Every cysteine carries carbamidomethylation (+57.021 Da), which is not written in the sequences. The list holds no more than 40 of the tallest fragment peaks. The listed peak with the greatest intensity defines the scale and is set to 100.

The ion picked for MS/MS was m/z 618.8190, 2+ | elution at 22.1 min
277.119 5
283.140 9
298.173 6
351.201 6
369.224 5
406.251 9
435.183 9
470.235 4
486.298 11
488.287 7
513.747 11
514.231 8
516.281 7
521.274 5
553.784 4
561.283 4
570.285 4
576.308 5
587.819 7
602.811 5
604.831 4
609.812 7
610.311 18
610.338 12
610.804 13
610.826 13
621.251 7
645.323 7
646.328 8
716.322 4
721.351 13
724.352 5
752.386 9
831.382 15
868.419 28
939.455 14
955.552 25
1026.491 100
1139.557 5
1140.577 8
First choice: PISAFEADMKK (confidence 99%)
Error: +1.2 ppm
Bonds covered: 8 of 10
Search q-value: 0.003
Neutral mass: 1235.623 Da
Peak annotations:
y3	406.251
y4	521.274
y6	721.351
y7	868.419
y8	939.455
y8²⁺	470.235
y9	1026.491
y9²⁺	513.747
y10	1139.557
y10²⁺	570.285
b3	298.173
b5	516.281
b6	645.323
b8	831.382
y10-H2O²⁺	561.283
b4-H2O	351.201
a5	488.287
precursor-H2O²⁺	609.812
precursor-NH3²⁺	610.311
FE internal	277.119
SAFE internal	435.183

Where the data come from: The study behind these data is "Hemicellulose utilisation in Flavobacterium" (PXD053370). The sample analysed here came from Flavobacterium sp. F52. Conditions of this sample: strain: DSM2064 (UW101); material: whole cells; medium: minimal A medium with xyloglucan. The digesting enzyme was trypsin. Note that the instrument was Orbitrap Fusion.